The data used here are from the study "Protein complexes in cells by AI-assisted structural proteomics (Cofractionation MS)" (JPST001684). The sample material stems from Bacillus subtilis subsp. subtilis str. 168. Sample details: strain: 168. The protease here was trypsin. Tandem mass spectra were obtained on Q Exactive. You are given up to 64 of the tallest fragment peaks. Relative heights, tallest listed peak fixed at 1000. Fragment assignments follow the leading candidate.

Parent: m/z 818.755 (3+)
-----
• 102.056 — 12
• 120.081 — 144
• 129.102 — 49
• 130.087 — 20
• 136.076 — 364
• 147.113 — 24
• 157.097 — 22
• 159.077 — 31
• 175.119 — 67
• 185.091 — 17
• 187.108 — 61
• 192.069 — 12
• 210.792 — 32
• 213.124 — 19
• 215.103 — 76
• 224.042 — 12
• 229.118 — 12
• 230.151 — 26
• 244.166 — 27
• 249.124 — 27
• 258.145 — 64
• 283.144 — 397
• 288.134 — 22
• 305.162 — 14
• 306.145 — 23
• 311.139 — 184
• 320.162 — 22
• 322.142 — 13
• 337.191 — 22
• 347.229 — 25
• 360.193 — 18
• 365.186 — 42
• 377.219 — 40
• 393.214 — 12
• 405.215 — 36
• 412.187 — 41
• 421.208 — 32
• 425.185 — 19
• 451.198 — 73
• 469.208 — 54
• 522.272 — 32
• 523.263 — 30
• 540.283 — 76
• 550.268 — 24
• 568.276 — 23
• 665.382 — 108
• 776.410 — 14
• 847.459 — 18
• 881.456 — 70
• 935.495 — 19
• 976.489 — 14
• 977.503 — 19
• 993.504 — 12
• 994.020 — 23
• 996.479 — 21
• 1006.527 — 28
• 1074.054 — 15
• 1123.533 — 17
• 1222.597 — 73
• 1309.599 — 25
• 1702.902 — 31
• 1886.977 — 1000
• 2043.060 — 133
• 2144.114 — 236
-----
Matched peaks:
175.119,y1
665.382,y5
881.456,y7
996.479,y8
1702.902,y14
1886.977,y16
2043.060,y18
2144.114,y19
311.139,b2
412.187,b3
469.208,b4
568.276,b5
305.162,y2-NH3
451.198,b4-H2O
550.268,b5-H2O
283.144,a2
540.283,a5
129.102,internal-GV-CO
157.097,internal-GV
159.077,internal-TG
185.091,internal-PS
249.124,internal-FT
258.145,internal-TGV
288.134,internal-FTG-H2O
306.145,internal-FTG
405.215,internal-FTGV
102.056,imm E
120.081,imm F
136.076,imm Y
Top hit: YFTGVPSPVKRPEDTDMVIFR
Match probability: 99%
Also possible: nothing close
Elemental formula: C112H172N28O32S | Calculated monoisotopic mass: 2453.2413 Da | Intensity explained: 79% | Bond coverage: 9 of 20 | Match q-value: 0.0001 | Source protein: Isocitrate dehydrogenase [NADP] (icd, P39126) | Residues whose order the peaks leave open: Y1-F2, P6-S7, P8-E13, T15-D16, M17-F20